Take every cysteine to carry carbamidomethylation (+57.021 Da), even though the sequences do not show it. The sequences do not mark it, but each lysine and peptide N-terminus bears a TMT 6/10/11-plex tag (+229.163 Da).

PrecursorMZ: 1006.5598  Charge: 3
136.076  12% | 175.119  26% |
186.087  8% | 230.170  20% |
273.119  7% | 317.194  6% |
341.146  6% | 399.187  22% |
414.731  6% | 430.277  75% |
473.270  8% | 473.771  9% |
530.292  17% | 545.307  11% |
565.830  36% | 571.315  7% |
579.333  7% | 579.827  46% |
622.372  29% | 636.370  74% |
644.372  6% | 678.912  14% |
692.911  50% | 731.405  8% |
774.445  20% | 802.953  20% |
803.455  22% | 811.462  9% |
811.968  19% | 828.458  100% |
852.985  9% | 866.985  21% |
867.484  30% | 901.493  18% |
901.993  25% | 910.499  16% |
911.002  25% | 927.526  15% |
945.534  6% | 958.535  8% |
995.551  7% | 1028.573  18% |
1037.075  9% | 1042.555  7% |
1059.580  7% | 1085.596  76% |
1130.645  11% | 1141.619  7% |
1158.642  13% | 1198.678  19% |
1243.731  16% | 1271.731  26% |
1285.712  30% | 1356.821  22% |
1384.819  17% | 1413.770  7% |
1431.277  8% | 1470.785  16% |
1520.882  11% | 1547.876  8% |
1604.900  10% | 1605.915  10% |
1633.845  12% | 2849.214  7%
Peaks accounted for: 136.076 imm Y; 175.119 y1; 186.087 internal GQ; 230.170 tag ion; 273.119 internal GQS; 317.194 y3; 341.146 internal PEN; 399.187 internal PSVD; 414.731 y8^2; 430.277 y4; 473.270 b6^2; 473.771 b6^2 isotope; 530.292 b7^2; 545.307 y5; 571.315 b8-NH3^2; 579.827 b8^2; 636.370 b9^2; 644.372 y6; 692.911 b10^2; 731.405 y7; 774.445 b11^2; 802.953 b12^2; 803.455 b12^2 isotope; 828.458 y8; 866.985 b13^2; 867.484 b13^2 isotope; 901.493 b14-H2O^2; 901.993 b14-NH3^2; 910.499 b14^2; 911.002 b14^2 isotope; 927.526 y9; 945.534 b6; 958.535 b15-NH3^2; 995.551 b16^2; 1028.573 y10; 1037.075 y20^2; 1042.555 b7-NH3; 1059.580 b7; 1085.596 y11; 1130.645 a8; 1141.619 b8-NH3; 1158.642 b8; 1198.678 y12; 1243.731 a9; 1271.731 b9; 1285.712 y13; 1356.821 a10; 1384.819 b10; 1413.770 y14; 1470.785 y15; 1547.876 b11; 1604.900 b12; 1605.915 b12 isotope; 1633.845 y16
Proposed peptide: YGIRPENVIIYGQSIGTVPSVDLAAR
ID confidence: 99%
Molecular formula: C133[13C]4H222N35[15N]O40
Mass error: +0.9 ppm
Matched intensity: 88%
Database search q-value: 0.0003
From protein: Alpha/beta hydrolase domain-containing protein 17B (ABHD17B, Q5VST6)

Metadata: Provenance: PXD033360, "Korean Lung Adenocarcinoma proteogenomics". Species sampled: Homo sapiens. Recorded for this sample: material: lung tissue; clinical group: never-smoker lung adenocarcinoma without EGFR or ALK alteration; extract: tryptic peptides, high-pH reversed-phase fraction, global proteome; fraction: 10. The protease used was trypsin. Measured on Q Exactive (HCD).